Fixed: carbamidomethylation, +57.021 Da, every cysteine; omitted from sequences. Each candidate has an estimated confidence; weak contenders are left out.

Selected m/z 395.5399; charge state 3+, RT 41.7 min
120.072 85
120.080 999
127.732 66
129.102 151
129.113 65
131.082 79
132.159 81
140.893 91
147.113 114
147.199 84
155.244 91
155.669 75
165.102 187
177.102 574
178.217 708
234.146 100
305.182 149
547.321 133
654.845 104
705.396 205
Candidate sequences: {"GFFQSAK[GG]ASK": "firm, 99%"}
Formula: C53H81N15O16; Mass error: -0.6 ppm; Share of listed intensity explained: 59%; Bond coverage: 5 of 9; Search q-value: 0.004; Protein: Mediator of RNA polymerase II transcription subunit 20 (MED20, Q9H944); Organism: Homo sapiens; Measured neutral mass: 1183.598 Da; Residues whose order the peaks leave open: G1-Q4, S5-A6
Annotated peaks: 147.113 y1, 234.146 y2, 305.182 y3, 547.321 y4, 705.396 y6, 129.102 y1-18, 177.102 a2, 120.080 immonium F

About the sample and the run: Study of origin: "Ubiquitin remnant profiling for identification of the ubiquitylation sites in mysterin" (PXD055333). Species: Homo sapiens. Recorded for this sample: strain: HEK293T; material: cells; extract: K-ε-GG ubiquitin remnant peptide enrichment. Digestion enzyme: trypsin. Instrument used: Orbitrap Fusion Lumos. Fragmentation used: HCD.